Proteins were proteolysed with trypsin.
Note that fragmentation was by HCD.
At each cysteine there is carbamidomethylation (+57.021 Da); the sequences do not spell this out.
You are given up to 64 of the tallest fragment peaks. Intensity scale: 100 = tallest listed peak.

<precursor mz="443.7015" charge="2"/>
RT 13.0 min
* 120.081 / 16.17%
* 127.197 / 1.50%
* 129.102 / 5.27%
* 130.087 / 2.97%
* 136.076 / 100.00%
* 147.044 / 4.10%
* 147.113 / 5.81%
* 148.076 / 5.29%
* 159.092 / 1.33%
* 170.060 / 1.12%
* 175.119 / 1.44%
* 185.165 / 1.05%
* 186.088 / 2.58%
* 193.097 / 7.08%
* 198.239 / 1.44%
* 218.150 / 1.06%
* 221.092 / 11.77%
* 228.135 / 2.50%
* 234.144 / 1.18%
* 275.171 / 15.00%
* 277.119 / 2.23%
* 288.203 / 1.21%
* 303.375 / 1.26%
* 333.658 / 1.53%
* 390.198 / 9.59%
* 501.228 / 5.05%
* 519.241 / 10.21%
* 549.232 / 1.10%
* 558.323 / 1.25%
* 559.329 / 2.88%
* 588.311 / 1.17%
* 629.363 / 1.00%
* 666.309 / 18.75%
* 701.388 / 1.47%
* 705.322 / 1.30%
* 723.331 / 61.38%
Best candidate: YGFEDGAK
Probability correct: 99%
Formula: C40H55N9O14
Mass error: +1.8 ppm
Matched intensity: 89%
Backbone bonds with an ion: 7 of 7
Measured neutral mass: 885.388 Da
Order not fixed by the main ion series: none
Annotated peaks: F immonium = 120.081, y1-18 = 129.102, y1-17 = 130.087, Y immonium = 136.076, y1 = 147.113, a2 = 193.097, y2 = 218.150, b2 = 221.092, y3 = 275.171, internal FE = 277.119, y6^2+ = 333.658, y4 = 390.198, y5-18 = 501.228, y5 = 519.241, y6 = 666.309, y7-18 = 705.322, y7 = 723.331